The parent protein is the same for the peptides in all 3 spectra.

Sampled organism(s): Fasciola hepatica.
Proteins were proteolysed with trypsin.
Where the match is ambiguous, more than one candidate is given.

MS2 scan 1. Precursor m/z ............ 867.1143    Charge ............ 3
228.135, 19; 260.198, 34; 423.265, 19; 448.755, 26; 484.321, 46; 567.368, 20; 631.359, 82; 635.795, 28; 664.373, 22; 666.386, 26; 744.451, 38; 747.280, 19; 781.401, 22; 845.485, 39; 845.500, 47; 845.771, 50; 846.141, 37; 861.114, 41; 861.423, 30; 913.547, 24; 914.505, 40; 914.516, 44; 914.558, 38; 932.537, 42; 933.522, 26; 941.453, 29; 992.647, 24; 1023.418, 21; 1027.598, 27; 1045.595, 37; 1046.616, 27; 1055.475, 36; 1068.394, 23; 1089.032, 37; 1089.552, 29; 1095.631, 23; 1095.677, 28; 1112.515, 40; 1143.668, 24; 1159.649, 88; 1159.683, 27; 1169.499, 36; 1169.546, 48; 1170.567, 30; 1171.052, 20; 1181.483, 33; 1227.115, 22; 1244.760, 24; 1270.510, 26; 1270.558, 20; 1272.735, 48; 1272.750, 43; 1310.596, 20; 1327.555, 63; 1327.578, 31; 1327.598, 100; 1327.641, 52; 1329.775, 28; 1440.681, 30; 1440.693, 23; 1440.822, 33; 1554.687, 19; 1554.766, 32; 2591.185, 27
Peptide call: RITIM[+15.9949]ITSLNLGTGGNC[+57.0215]DKDYIK (secure)
Peak assignments: 228.135 -> int(LN), 260.198 -> y2, 423.265 -> y3, 484.321 -> b4, 631.359 -> b5, 635.795 -> y11 2+, 666.386 -> y5, 744.451 -> b6, 781.401 -> y6, 845.485 -> b7, 861.114 -> precursor-H2O 3+, 861.423 -> precursor-NH3 3+, 914.516 -> b8-H2O, 932.537 -> b8, 941.453 -> y7, 1027.598 -> b9-H2O, 1045.595 -> b9, 1055.475 -> y8, 1089.032 -> b20 2+, 1112.515 -> y9, 1159.649 -> b10, 1169.546 -> y10, 1170.567 -> b21 2+, 1227.115 -> b22 2+, 1270.558 -> y11, 1272.735 -> b11, 1327.598 -> y12, 1329.775 -> b12, 1440.681 -> y13

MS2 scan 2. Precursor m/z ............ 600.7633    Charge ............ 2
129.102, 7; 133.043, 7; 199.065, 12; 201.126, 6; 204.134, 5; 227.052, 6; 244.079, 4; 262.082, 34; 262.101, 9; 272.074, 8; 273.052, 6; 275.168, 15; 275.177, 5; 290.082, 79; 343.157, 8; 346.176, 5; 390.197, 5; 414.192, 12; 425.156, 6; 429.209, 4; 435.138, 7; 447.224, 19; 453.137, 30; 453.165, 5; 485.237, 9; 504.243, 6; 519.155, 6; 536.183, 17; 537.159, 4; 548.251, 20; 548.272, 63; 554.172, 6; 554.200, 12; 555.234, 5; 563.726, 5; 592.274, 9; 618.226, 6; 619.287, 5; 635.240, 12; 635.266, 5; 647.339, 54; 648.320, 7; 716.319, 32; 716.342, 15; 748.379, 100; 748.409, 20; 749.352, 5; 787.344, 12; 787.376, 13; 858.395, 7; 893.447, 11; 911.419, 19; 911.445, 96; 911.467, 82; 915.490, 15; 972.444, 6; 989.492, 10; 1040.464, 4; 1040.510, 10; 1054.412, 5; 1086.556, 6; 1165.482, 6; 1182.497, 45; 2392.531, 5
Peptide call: C[+57.0215]EYTVTGDAGK (secure)
Peak assignments: 129.102 -> y1-H2O, 133.043 -> a1, 204.134 -> y2, 262.082 -> a2, 272.074 -> b2-H2O, 275.168 -> y3, 290.082 -> b2, 390.197 -> y4, 425.156 -> a3, 429.209 -> y5-H2O, 435.138 -> b3-H2O, 447.224 -> y5, 453.137 -> b3, 536.183 -> b4-H2O, 548.272 -> y6, 554.200 -> b4, 635.240 -> b5-H2O, 647.339 -> y7, 748.379 -> y8, 893.447 -> y9-H2O, 911.445 -> y9, 1040.510 -> y10, 1054.412 -> b10

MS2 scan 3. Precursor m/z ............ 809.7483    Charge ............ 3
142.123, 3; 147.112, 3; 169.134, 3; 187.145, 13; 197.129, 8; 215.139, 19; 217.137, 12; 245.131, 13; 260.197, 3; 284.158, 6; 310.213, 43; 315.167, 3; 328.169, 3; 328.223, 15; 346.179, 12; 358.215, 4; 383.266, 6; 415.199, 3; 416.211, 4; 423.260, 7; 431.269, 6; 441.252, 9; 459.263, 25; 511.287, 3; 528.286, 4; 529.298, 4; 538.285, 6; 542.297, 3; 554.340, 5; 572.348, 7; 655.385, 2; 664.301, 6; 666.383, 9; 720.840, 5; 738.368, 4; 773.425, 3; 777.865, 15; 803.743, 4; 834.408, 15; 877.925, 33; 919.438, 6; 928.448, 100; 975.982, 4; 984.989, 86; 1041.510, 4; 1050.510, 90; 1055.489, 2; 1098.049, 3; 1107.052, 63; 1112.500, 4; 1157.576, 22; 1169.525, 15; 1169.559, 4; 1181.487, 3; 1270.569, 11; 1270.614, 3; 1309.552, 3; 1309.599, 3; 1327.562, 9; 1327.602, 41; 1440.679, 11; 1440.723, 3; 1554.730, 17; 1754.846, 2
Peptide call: ITIMITSLNLGTGGNC[+57.0215]DKDYIK (secure)
Peak assignments: 147.112 -> y1, 187.145 -> a2, 197.129 -> b2-H2O, 215.139 -> b2, 217.137 -> int(IM-CO), 245.131 -> int(IM), 260.197 -> y2, 310.213 -> b3-H2O, 315.167 -> int(SLN), 328.169 -> int(TIM-H2O), 328.223 -> b3, 346.179 -> int(TIM), 358.215 -> int(IMI), 416.211 -> int(TSLN), 423.260 -> y3, 431.269 -> a4, 441.252 -> b4-H2O, 459.263 -> b4, 538.285 -> y4, 554.340 -> b5-H2O, 572.348 -> b5, 655.385 -> b6-H2O, 664.301 -> y12 2+, 666.383 -> y5, 720.840 -> y13 2+, 738.368 -> y20 3+, 777.865 -> y14 2+, 803.743 -> precursor-H2O 3+, 834.408 -> y15 2+, 877.925 -> y16 2+, 919.438 -> y17-H2O 2+, 928.448 -> y17 2+, 975.982 -> y18-H2O 2+, 984.989 -> y18 2+, 1041.510 -> y19-H2O 2+, 1050.510 -> y19 2+, 1055.489 -> y8, 1098.049 -> y20-H2O 2+, 1107.052 -> y20 2+, 1112.500 -> y9, 1157.576 -> y21 2+, 1169.525 -> y10, 1270.569 -> y11, 1327.602 -> y12, 1440.679 -> y13, 1554.730 -> y14, 1754.846 -> y16

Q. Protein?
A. CUB domain-containing protein (D915_006521, A0A4E0R6V9).

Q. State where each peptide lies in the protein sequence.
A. CEYTVTGDAGK (66-76), RITIMITSLNLGTGGNCDKDYIK (77-99), ITIMITSLNLGTGGNCDKDYIK (78-99).

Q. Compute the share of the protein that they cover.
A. Coverage 19% (34/177 residues).